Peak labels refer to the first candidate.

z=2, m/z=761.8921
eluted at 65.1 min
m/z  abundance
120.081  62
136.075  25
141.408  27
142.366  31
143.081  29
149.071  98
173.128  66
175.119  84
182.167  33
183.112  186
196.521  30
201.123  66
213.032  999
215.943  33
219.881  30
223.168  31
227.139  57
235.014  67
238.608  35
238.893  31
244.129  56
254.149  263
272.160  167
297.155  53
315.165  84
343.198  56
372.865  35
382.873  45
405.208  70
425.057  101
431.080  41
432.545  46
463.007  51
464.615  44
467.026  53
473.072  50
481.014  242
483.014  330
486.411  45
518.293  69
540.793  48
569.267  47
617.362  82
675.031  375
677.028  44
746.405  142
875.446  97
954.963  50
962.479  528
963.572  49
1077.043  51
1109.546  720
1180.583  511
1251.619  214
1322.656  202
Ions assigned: 175.119 -> y1, 405.208 -> y3, 518.293 -> y4, 617.362 -> y5, 746.405 -> y6, 875.446 -> y7, 962.479 -> y8, 1109.546 -> y9, 1180.583 -> y10, 1251.619 -> y11, 1322.656 -> y12, 201.123 -> b2, 272.160 -> b3, 343.198 -> b4, 183.112 -> b2-H2O, 254.149 -> b3-H2O, 173.128 -> a2, 143.081 -> int AA, 244.129 -> int TAA, 315.165 -> int TAAA, 120.081 -> imm F
Peptide: VTAAAFSEEVLTER - 0.99
Elemental formula: C66H107N17O24
Theoretical neutral mass: 1521.7675 Da
Mass error: +1.4 ppm
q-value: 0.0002
Source protein: Periplasmic chaperone PpiD (THSYN_17745, A0A2K8UAK7)
Position in protein: 445-458
Taxon: Candidatus Thiodictyon
Measured neutral mass: 1521.770 Da
Order not fixed by the main ion series: V1-T2, T12-E13

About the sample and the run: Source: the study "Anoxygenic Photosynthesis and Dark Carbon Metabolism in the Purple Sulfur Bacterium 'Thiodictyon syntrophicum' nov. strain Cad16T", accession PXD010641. The sample was sourced from Candidatus Thiodictyon syntrophicum str. Cad16. The sample: strain: Cad16T; genome: GCA_002813775.1; material: cells from in situ dialysis bag culture; medium: autotrophic Pfennig's medium II; setting: Lake Cadagno chemocline, in situ. Enzymatic digestion was performed using trypsin. Instrument: Q Exactive (fragmentation by HCD).